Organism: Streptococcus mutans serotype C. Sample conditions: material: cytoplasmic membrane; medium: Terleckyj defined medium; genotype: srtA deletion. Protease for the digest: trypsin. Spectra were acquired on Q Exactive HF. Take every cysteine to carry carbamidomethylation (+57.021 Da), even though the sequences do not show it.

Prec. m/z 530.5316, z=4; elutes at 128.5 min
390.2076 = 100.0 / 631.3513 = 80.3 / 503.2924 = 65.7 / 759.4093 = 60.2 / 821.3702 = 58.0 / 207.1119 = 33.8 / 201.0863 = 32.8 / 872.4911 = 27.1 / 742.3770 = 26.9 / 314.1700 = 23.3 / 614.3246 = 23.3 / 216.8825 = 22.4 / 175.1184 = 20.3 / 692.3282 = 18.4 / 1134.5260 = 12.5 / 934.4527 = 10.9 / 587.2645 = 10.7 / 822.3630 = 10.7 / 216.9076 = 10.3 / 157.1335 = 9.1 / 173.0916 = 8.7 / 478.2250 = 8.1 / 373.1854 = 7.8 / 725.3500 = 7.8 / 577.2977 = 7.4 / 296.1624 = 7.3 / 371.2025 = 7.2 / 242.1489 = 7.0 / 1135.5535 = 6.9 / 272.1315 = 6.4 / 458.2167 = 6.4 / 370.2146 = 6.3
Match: SFKDVDEIEALLQQITNR
Probability correct: 99%
Modifications: none
Precursor mass error: +0.8 ppm
Share of listed intensity explained: 88%
Cleavages seen: 12 of 17
Protein: Transcriptional repressor NrdR (nrdR, Q8DS88)
Protein positions: 133-150
Observed mass: 2118.097 Da
Peak assignments: 173.0916 = internal EA-CO, 175.1184 = y1, 201.0863 = internal EA, 207.1119 = a2, 242.1489 = internal LQ, 272.1315 = y2-NH3, 296.1624 = internal IEA-H2O, 314.1700 = internal IEA, 371.2025 = y6-H2O 2+, 373.1854 = y3-NH3, 390.2076 = y3, 478.2250 = b4, 503.2924 = y4, 577.2977 = b5, 614.3246 = y5-NH3, 631.3513 = y5, 692.3282 = b6, 742.3770 = y6-NH3, 759.4093 = y6, 821.3702 = b7, 872.4911 = y7, 934.4527 = b8, 1134.5260 = b10